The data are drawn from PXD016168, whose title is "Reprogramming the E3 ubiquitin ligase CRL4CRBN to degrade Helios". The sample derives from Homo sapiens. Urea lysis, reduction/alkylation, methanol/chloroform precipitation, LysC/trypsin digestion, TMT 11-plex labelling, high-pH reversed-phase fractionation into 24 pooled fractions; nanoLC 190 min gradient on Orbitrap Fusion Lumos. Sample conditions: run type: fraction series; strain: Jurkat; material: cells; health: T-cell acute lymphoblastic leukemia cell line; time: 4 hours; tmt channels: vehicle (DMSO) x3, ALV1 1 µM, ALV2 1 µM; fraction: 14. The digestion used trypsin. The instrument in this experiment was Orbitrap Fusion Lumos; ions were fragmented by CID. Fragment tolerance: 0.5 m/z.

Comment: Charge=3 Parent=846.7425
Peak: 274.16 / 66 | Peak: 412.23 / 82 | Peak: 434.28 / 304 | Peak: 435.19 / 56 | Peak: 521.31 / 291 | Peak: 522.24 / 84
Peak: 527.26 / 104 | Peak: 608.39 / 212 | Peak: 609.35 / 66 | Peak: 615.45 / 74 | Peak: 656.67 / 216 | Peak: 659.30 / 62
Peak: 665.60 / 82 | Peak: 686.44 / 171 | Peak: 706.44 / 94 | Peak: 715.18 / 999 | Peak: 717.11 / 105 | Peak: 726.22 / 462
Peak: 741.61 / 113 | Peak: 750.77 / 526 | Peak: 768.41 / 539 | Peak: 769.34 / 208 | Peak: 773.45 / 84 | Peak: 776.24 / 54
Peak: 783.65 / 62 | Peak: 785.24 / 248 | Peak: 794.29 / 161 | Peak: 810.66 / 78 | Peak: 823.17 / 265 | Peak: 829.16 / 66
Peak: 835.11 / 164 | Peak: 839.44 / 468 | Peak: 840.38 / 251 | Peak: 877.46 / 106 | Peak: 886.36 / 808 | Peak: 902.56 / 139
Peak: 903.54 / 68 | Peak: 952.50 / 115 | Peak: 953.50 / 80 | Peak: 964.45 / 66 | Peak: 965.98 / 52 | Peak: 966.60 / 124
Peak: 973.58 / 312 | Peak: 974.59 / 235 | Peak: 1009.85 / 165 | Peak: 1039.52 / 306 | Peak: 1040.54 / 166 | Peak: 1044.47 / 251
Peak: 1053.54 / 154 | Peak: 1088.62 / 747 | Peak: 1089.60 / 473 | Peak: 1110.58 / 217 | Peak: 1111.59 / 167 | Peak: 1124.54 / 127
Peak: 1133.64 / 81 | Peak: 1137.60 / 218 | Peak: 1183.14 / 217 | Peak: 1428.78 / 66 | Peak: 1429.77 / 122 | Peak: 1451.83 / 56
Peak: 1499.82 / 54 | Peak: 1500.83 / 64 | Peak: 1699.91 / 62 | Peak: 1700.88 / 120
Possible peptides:
1) (tmt)-SLGQASEADPSGVASIAC(cam)SSC(cam)VR: 99%
Mods: a TMT 6/10/11-plex tag on the N-terminus, carbamidomethylation on C18 and carbamidomethylation on C21 | Elemental formula: C99[13C]4H173N30[15N]O39S2 | Calculated mass: 2537.2053 Da | Mass error: +0.1 ppm | Intensity explained: 78% | Bond coverage: 16 of 22 | Taxon: Homo sapiens | Measured neutral mass: 2537.206 Da | Order not shown by the fragments: S1-Q4, P10-G12, V22-R23
Interpreted peaks: b13^2+ at 715.18, b17^2+ at 886.36, b9 at 1088.62, y6 at 768.41, b14^2+ at 750.77, b9 13C at 1089.60, y7 at 839.44, y14^2+ at 726.22, b8 at 973.58, y9 at 1039.52, y3 at 434.28, y4 at 521.31, y7 13C at 840.38, b15-H2O^2+ at 785.24, b8 13C at 974.59, y10 at 1110.58, b12-H2O^2+ at 656.67, y5 at 608.39, y6 13C at 769.34, b5 at 686.44, y9 13C at 1040.54, b19^2+ at 1009.85, b15^2+ at 794.29, b7 at 902.56, y8 at 952.50, b14-H2O^2+ at 741.61, y14-H2O^2+ at 717.11, b6 at 773.45, y4 13C at 522.24, b12^2+ at 665.60, y8 13C at 953.50, b4 at 615.45, b7 13C at 903.54, y5 13C at 609.35, b13 at 1428.78, y2 at 274.16, b16 at 1699.91, y15^2+ at 783.65, y3 13C at 435.19, b14 at 1499.82, b18^2+ at 965.98